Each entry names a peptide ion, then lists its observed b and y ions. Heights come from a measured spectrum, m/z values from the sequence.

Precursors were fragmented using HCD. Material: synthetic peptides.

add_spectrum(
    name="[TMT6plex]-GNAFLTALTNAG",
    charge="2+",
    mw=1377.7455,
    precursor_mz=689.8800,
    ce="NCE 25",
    peaks=[
    (147.076, 55, "y2"),
    (261.119, 277, "y3"),
    (362.167, 305, "y4"),
    (472.272, 55, "b3"),
    (475.251, 111, "y5"),
    (546.288, 28, "y6"),
    (619.340, 194, "b4"),
    (732.424, 610, "b5"),
    (833.472, 555, "b6"),
    (904.509, 999, "b7"),
    (1017.593, 721, "b8"),
    (1118.641, 333, "b9")
]
)

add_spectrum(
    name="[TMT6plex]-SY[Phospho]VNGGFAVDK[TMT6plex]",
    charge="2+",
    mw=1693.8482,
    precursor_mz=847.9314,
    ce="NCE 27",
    peaks=[
    (317.202, 40, "b1"),
    (376.276, 999, "y1"),
    (491.303, 180, "y2"),
    (560.232, 70, "b2"),
    (590.371, 70, "y3"),
    (659.300, 90, "b3"),
    (661.408, 90, "y4"),
    (773.343, 120, "b4"),
    (887.386, 50, "b6"),
    (922.520, 100, "y7"),
    (1034.455, 80, "b7"),
    (1036.562, 120, "y8"),
    (1105.492, 50, "b8"),
    (1204.560, 70, "b9"),
    (1319.587, 330, "b10")
]
)

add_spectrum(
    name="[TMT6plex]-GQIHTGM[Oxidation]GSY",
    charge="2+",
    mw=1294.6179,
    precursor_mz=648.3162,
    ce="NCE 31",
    peaks=[
    (182.081, 60, "y1"),
    (269.113, 50, "y2"),
    (287.192, 20, "b1"),
    (326.135, 50, "y3"),
    (383.724, 240, "b5^2"),
    (412.235, 380, "b6^2"),
    (415.250, 230, "b2"),
    (473.170, 50, "y4"),
    (485.753, 539, "b7^2"),
    (514.263, 410, "b8^2"),
    (528.334, 619, "b3"),
    (530.192, 80, "y5"),
    (557.779, 420, "b9^2"),
    (631.239, 160, "y6"),
    (665.393, 999, "b4"),
    (766.441, 320, "b5"),
    (768.298, 140, "y7"),
    (823.462, 160, "b6"),
    (881.382, 30, "y8"),
    (970.498, 30, "b7"),
    (1027.519, 10, "b8")
]
)

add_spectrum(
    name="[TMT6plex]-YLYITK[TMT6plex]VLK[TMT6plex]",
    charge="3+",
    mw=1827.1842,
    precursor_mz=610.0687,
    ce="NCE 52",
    peaks=[
    (376.276, 410, "y1"),
    (393.234, 999, "b1"),
    (473.347, 20, "y4^2"),
    (489.360, 260, "y2"),
    (506.318, 639, "b2"),
    (523.871, 20, "y5^2"),
    (588.428, 130, "y3"),
    (620.889, 20, "b6^2"),
    (669.381, 370, "b3"),
    (782.465, 100, "b4"),
    (883.513, 40, "b5"),
    (945.686, 10, "y4")
]
)

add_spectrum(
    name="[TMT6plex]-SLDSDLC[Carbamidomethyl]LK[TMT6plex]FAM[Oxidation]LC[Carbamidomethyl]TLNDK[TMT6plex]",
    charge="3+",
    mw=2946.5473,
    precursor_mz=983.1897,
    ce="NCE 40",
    peaks=[
    (317.202, 290, "b1"),
    (376.276, 999, "y1"),
    (430.286, 120, "b2"),
    (491.303, 160, "y2"),
    (545.313, 649, "b3"),
    (605.346, 280, "y3"),
    (632.345, 50, "b4"),
    (718.430, 160, "y4"),
    (729.370, 40, "y10^2"),
    (745.918, 240, "b9^2"),
    (747.372, 669, "b5"),
    (819.477, 330, "y5"),
    (854.971, 200, "b11^2"),
    (860.456, 200, "b6"),
    (979.508, 180, "y6"),
    (1020.487, 240, "b7"),
    (1092.592, 120, "y7"),
    (1133.571, 140, "b8"),
    (1158.612, 40, "y15^2")
]
)

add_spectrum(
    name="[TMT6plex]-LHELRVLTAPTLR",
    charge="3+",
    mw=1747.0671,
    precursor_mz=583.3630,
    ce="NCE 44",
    peaks=[
    (175.119, 999, "y1"),
    (240.660, 210, "b2^2"),
    (243.655, 30, "y4^2"),
    (288.203, 120, "y2"),
    (305.182, 260, "b3^2"),
    (343.254, 679, "b1"),
    (361.724, 60, "b4^2"),
    (389.251, 50, "y3"),
    (439.774, 200, "b5^2"),
    (480.313, 649, "b2"),
    (486.303, 300, "y4"),
    (489.308, 40, "b6^2"),
    (545.850, 80, "b7^2"),
    (557.341, 210, "y5"),
    (570.367, 120, "y10^2"),
    (596.374, 180, "b8^2"),
    (609.356, 460, "b3"),
    (631.893, 140, "b9^2"),
    (658.388, 300, "y6"),
    (680.419, 30, "b10^2"),
    (703.417, 80, "y12^2"),
    (722.440, 150, "b4"),
    (771.472, 270, "y7"),
    (870.541, 250, "y8"),
    (1191.741, 30, "b8"),
    (1262.778, 30, "b9")
]
)

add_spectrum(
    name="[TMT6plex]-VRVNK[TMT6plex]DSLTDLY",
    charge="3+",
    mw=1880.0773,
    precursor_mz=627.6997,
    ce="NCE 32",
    peaks=[
    (182.081, 154, "y1"),
    (295.165, 51, "y2"),
    (585.872, 231, "b6^2"),
    (629.388, 51, "b7^2"),
    (685.930, 77, "b8^2"),
    (736.453, 51, "b9^2"),
    (793.967, 999, "b10^2"),
    (850.509, 154, "b11^2")
]
)

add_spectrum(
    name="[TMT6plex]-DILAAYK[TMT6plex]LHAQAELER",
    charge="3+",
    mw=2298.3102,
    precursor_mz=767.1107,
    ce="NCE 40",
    peaks=[
    (175.119, 779, "y1"),
    (304.162, 40, "y2"),
    (345.197, 999, "b1"),
    (417.246, 180, "y3"),
    (458.281, 350, "b2"),
    (571.365, 270, "b3"),
    (617.384, 300, "b7^2"),
    (642.402, 300, "b4"),
    (673.926, 260, "b8^2"),
    (712.415, 50, "y10^2"),
    (713.440, 210, "b5"),
    (742.456, 120, "b9^2"),
    (745.384, 120, "y6"),
    (777.974, 60, "b10^2"),
    (793.946, 50, "y11^2"),
    (816.421, 220, "y7"),
    (829.465, 60, "y12^2"),
    (842.003, 50, "b11^2"),
    (864.983, 50, "y13^2"),
    (876.503, 80, "b6"),
    (877.522, 70, "b12^2"),
    (921.525, 80, "y14^2"),
    (942.043, 60, "b13^2"),
    (953.480, 230, "y8"),
    (978.067, 50, "y15^2"),
    (1063.107, 50, "b15^2"),
    (1066.564, 110, "y9")
]
)

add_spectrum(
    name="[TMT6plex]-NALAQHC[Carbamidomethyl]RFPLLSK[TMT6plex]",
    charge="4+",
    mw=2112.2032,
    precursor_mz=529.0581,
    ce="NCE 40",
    peaks=[
    (344.213, 226, "b1"),
    (376.276, 500, "y1"),
    (394.212, 370, "b8^3"),
    (415.250, 822, "b2"),
    (417.248, 32, "y8^3"),
    (432.748, 48, "b6^2"),
    (443.235, 161, "b9^3"),
    (462.934, 32, "y9^3"),
    (463.308, 999, "y2"),
    (475.585, 64, "b10^3"),
    (512.763, 32, "b7^2"),
    (513.280, 16, "b11^3"),
    (528.334, 580, "b3"),
    (545.353, 193, "y7^2"),
    (576.392, 483, "y3"),
    (590.814, 306, "b8^2"),
    (599.371, 370, "b4"),
    (625.368, 210, "y8^2"),
    (664.348, 193, "b9^2"),
    (689.476, 97, "y4"),
    (693.898, 210, "y9^2"),
    (712.875, 81, "b10^2"),
    (727.430, 226, "b5"),
    (757.927, 48, "y10^2"),
    (769.417, 354, "b11^2"),
    (786.529, 129, "y5"),
    (793.445, 64, "y11^2"),
    (933.597, 48, "y6"),
    (1024.520, 16, "b7")
]
)

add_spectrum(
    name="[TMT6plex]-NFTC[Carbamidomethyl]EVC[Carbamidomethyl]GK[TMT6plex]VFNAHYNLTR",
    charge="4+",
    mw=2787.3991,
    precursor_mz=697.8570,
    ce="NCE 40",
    peaks=[
    (175.119, 569, "y1"),
    (276.167, 81, "y2"),
    (344.213, 430, "b1"),
    (389.251, 93, "y3"),
    (402.212, 174, "y6^2"),
    (491.282, 500, "b2"),
    (503.294, 407, "y4"),
    (568.286, 35, "y9^2"),
    (592.329, 604, "b3"),
    (666.357, 999, "y5"),
    (708.357, 46, "b14^3"),
    (752.360, 407, "b4"),
    (777.894, 337, "b9^2"),
    (796.449, 46, "y11^2"),
    (803.416, 372, "y6"),
    (824.960, 151, "y12^2"),
    (827.428, 174, "b10^2"),
    (874.453, 209, "y7"),
    (881.402, 790, "b5"),
    (900.963, 93, "b11^2"),
    (904.975, 290, "y13^2"),
    (954.509, 128, "y14^2"),
    (957.984, 302, "b12^2"),
    (980.471, 209, "b6"),
    (988.496, 279, "y8"),
    (993.503, 81, "b13^2"),
    (1135.564, 244, "y9"),
    (1140.502, 46, "b7"),
    (1234.633, 105, "y10"),
    (1653.849, 46, "b10")
]
)

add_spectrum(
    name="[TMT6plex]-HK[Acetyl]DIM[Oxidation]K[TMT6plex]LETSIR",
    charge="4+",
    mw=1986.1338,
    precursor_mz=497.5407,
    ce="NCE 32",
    peaks=[
    (175.119, 140, "y1"),
    (184.118, 40, "b1^2"),
    (269.171, 140, "b2^2"),
    (288.203, 20, "y2"),
    (326.684, 999, "b3^2"),
    (367.229, 260, "b1"),
    (375.235, 70, "y3"),
    (383.226, 160, "b4^2"),
    (423.918, 380, "b6^3"),
    (445.934, 70, "y9^3"),
    (456.744, 140, "b5^2"),
    (461.613, 70, "b7^3"),
    (476.283, 310, "y4"),
    (504.627, 30, "b8^3"),
    (537.335, 70, "b2"),
    (538.337, 490, "y7^2"),
    (540.978, 40, "y11^3"),
    (605.325, 280, "y5"),
    (611.855, 440, "y8^2"),
    (635.373, 120, "b6^2"),
    (652.362, 340, "b3"),
    (668.397, 210, "y9^2"),
    (718.409, 200, "y6"),
    (725.910, 150, "y10^2"),
    (765.446, 50, "b4")
]
)

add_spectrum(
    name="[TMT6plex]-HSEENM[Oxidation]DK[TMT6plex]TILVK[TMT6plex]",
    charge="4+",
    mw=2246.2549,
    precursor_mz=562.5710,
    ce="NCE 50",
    peaks=[
    (184.118, 260, "b1^2"),
    (227.634, 160, "b2^2"),
    (292.156, 130, "b3^2"),
    (356.677, 90, "b4^2"),
    (367.229, 999, "b1"),
    (376.276, 969, "y1"),
    (413.698, 30, "b5^2"),
    (454.261, 400, "b2"),
    (475.344, 569, "y2"),
    (580.413, 20, "y6^2"),
    (583.304, 340, "b3"),
    (588.428, 360, "y3"),
    (701.512, 50, "y4"),
    (712.346, 170, "b4"),
    (802.560, 20, "y5"),
    (826.389, 90, "b5")
]
)

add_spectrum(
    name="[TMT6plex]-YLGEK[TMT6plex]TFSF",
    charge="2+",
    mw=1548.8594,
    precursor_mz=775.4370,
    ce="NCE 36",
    peaks=[
    (393.234, 979, "b1"),
    (506.318, 599, "b2"),
    (525.323, 350, "b5^2"),
    (563.339, 190, "b3"),
    (575.847, 639, "b6^2"),
    (649.381, 509, "b7^2"),
    (692.382, 589, "b4"),
    (692.897, 549, "b8^2"),
    (858.492, 490, "y5"),
    (987.535, 190, "y6"),
    (1044.556, 939, "y7"),
    (1157.640, 999, "y8")
]
)

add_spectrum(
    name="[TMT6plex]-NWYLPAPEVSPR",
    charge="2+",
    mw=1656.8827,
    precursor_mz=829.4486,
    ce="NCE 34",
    peaks=[
    (175.119, 90, "y1"),
    (272.172, 160, "y2"),
    (344.213, 719, "b1"),
    (359.204, 90, "y3"),
    (458.272, 390, "y4"),
    (530.292, 500, "b2"),
    (684.367, 140, "y6"),
    (693.356, 759, "b3"),
    (755.405, 50, "y7"),
    (806.440, 799, "b4"),
    (852.457, 999, "y8"),
    (903.493, 20, "b5"),
    (965.541, 250, "y9"),
    (974.530, 170, "b6"),
    (1128.605, 210, "y10"),
    (1200.625, 50, "b8"),
    (1299.693, 20, "b9"),
    (1314.684, 110, "y11"),
    (1386.725, 20, "b10")
]
)